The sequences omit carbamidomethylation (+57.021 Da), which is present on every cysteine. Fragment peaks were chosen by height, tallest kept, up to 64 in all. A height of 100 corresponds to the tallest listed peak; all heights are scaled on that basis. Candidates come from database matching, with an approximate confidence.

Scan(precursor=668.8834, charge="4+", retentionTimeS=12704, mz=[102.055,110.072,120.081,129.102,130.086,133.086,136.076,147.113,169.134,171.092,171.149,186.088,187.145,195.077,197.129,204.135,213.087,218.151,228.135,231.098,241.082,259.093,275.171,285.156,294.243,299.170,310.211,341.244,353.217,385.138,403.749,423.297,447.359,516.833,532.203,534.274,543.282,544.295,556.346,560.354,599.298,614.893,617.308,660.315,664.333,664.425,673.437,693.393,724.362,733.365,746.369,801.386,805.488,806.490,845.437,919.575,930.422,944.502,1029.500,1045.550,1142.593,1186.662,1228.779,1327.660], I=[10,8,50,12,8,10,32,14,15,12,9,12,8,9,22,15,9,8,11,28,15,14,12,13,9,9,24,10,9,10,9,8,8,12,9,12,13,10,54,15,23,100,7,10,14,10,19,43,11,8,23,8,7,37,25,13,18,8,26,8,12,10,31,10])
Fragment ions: {"147.113": "y1", "204.135": "y2", "275.171": "y3", "556.346": "y6", "806.490": "y8", "403.749": "y8^2", "919.575": "y9", "516.833": "y10^2", "1228.779": "y12", "614.893": "y12^2", "664.425": "y13^2", "805.488": "y23^3", "259.093": "b2", "129.102": "y1-H2O", "130.086": "y1-NH3", "241.082": "b2-H2O", "385.138": "b4-H2O", "532.203": "b5-H2O", "801.386": "b7-H2O", "1029.500": "b9-H2O", "1142.593": "b10-H2O", "1327.660": "b12-H2O", "664.333": "b12-H2O^2", "102.055": "a1", "231.098": "a2", "169.134": "int(VP-CO)", "186.088": "int(NA)", "197.129": "int(VP)", "228.135": "int(LN)", "285.156": "int(NAV)", "299.170": "int(LNA)", "310.211": "int(PVL)", "353.217": "int(PALA)", "423.297": "int(PVLL)", "560.354": "int(PVLLH)", "673.437": "int(PVLLHI)", "110.072": "imm(H)", "120.081": "imm(F)"}
Possible sequences:
* EESGFLREVLNAVPVLLHIPALAGK [0.90]
Modified residues: none
Elemental formula: C123H202N32O34
Intensity explained: 67%
Cleavages seen: 10 of 24
Protein match: Cytochrome P450 2D6 (CYP2D6, P10635)
Stretches of unproven order: S3-A12, P14-V15, H18-I19, P20-L22
Further peaks fit a co-eluting peptide: PIHHFLGISTFSQYTVVDENAVAK, 4+, precursor 669.09. Ions: y2 218.151, y7 746.369, y8 845.437, y9 944.502, y10 1045.550

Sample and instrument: organism=Homo sapiens. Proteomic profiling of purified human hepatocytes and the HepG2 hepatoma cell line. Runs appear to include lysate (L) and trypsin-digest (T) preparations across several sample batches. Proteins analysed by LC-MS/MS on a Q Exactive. Recorded for this sample: method: Q Exactive, LC-MS/MS. Peptides were generated by digestion with trypsin. Fragmentation mode: HCD.